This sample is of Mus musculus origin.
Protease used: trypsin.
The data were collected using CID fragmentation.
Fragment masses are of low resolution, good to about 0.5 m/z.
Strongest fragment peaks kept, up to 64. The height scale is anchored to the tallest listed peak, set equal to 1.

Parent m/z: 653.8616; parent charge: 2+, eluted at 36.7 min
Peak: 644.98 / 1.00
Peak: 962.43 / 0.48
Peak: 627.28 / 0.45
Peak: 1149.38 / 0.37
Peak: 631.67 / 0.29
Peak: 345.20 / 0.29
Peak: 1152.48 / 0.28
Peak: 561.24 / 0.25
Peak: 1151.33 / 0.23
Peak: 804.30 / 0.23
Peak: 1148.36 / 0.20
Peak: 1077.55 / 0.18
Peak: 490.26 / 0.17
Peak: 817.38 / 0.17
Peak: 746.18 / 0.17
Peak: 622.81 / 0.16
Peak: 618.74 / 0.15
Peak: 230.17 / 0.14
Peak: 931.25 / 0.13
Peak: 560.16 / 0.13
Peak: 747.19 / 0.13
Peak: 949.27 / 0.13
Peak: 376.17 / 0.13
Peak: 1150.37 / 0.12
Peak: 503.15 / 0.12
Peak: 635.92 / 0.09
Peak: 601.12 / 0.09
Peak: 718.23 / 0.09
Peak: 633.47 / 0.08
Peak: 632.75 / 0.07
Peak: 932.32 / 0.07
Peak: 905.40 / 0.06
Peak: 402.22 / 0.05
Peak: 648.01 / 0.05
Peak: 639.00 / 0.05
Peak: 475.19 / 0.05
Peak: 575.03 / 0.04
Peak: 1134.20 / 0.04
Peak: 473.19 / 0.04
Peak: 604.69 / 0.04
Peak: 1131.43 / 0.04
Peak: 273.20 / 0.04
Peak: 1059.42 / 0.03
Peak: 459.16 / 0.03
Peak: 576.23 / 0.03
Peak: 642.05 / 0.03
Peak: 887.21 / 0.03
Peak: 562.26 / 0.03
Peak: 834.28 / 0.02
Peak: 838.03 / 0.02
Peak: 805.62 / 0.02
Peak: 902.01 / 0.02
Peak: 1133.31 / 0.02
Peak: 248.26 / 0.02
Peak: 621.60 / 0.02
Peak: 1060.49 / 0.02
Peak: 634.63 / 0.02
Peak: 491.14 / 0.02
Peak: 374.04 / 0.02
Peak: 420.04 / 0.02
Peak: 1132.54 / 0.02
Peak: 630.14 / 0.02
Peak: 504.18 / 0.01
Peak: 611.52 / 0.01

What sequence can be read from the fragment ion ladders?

Converting the precursor at m/z 653.8616 (2+) to neutral mass gives 1305.709 Da.

y series, read from the C-terminus, starting from water plus a proton (19.018):
y1 376.17: +357.15 = K(+229.16)
y2 490.26: +114.09 = N
y3 561.24: +70.98 = A
y5 804.30: +243.06 = a gap consistent with D + Q, or E + N, or G + W, or R + S
y6 905.40: +101.10 = T
y7 962.43: +57.03 = G
Last y -> MH+ (whole peptide): 344.29 = D with the terminal +229.16

b series, read from the N-terminus, beginning at a proton (1.007):
b1 345.20: +344.19 = D with the terminal +229.16
b2 402.22: +57.02 = G
b3 503.15: +100.93 = T
b4 560.16: +57.01 = G
b5 746.18: +186.02 = W
b6 817.38: +71.20 = A
b7 931.25: +113.87 = N
From the last b ion to the whole peptide (MH+, less water): 357.46 = K(+229.16)

The peptide that matches is [TMT6plex]-DGTGWANK[TMT6plex], with a calculated mass of 1305.708 Da.

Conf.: high, 99%
Assigned peaks:
  345.20 b1
  376.17 y1
  402.22 b2
  473.19 y2-NH3
  475.19 a3
  490.26 y2
  491.14 y2 iso1
  503.15 b3
  504.18 b3 iso1
  560.16 b4
  561.24 y3
  562.26 y3 iso1
  644.98 prec-H2O++
  718.23 a5
  746.18 b5
  804.30 y5
  817.38 b6
  905.40 y6
  931.25 b7
  932.32 b7 iso1
  962.43 y7